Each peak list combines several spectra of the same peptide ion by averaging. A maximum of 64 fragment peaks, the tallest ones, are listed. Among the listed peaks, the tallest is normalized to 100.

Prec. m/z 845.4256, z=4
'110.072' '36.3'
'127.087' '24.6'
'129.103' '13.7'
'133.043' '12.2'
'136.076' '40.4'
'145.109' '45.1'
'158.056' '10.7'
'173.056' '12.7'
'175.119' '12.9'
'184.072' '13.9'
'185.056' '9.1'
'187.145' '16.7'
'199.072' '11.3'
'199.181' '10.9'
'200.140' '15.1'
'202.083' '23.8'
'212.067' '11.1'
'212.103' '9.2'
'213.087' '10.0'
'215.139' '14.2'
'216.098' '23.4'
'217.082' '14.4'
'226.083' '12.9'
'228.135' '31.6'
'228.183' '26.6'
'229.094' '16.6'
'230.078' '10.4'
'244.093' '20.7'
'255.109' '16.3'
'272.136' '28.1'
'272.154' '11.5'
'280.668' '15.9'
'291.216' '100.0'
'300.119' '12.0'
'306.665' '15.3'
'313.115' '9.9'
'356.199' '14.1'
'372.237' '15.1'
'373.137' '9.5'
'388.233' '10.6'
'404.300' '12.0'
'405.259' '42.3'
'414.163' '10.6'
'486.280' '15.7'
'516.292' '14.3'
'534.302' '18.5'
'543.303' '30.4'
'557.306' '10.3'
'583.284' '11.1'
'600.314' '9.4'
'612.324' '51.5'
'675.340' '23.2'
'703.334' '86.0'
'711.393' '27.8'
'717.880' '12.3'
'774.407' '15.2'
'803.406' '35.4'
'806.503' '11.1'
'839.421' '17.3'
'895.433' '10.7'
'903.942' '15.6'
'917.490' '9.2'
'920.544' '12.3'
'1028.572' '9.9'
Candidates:
1. (+144.10)-INNGC(+57.02)VLINSETLENEEEQQNK(+144.10)ENK(+144.10): high
Intensity explained: 40%
Matched peaks: 291.22 y1, 703.33 b5, 145.11 whole tag, 405.26 y2, 543.30 b4, 675.34 a5, 534.30 y3, 839.42 y11^2, 486.28 b3, 903.94 y12^2, 372.24 b2, 516.29 y3-18, 717.88 y9^2, 920.54 y5, 133.04 imm. C(cam), 806.50 y4, 895.43 y12-17^2, 388.23 y2-17, 1028.57 b8, 373.14 int ENE

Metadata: Material from Plasmodium falciparum was analysed. MS2 fragmentation method: HCD.